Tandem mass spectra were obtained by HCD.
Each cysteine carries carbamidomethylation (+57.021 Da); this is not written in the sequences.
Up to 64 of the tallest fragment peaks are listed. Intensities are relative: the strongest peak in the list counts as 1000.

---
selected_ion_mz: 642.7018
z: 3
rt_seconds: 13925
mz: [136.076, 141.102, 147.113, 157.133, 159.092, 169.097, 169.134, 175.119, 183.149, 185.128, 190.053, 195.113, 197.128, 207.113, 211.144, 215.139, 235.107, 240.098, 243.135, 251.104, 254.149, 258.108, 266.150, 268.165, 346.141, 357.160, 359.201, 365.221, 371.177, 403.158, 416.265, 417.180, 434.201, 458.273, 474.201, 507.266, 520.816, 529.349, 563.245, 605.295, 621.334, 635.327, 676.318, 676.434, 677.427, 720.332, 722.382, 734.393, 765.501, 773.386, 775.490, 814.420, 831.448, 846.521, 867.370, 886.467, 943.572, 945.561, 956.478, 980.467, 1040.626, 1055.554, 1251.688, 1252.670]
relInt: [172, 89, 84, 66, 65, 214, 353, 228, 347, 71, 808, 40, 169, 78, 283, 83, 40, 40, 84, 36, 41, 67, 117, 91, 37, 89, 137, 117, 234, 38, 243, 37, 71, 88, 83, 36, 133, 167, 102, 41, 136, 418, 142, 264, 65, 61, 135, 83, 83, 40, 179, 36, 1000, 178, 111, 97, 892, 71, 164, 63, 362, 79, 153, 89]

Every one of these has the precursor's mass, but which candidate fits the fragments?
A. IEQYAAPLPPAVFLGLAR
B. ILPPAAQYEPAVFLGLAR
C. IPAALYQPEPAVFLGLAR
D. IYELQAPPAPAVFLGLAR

Result: A, IEQYAAPLPPAVFLGLAR. b and y ion matches: 12 for A, 6 for B, 7 for C and 6 for D.

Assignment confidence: 0.99
Identified fragments: 943.572 (y9), 1040.626 (y10), 416.265 (y4), 175.119 (y1), 775.490 (y7), 846.521 (y8), 136.076 (immonium Y), 529.349 (y5), 520.816 (y10++), 266.150 (internal-PPA), 365.221 (internal-PPAV), 886.467 (b8), 268.165 (internal-PAV), 243.135 (b2), 215.139 (a2), 434.201 (internal-QYAA), 605.295 (b5), 773.386 (b7)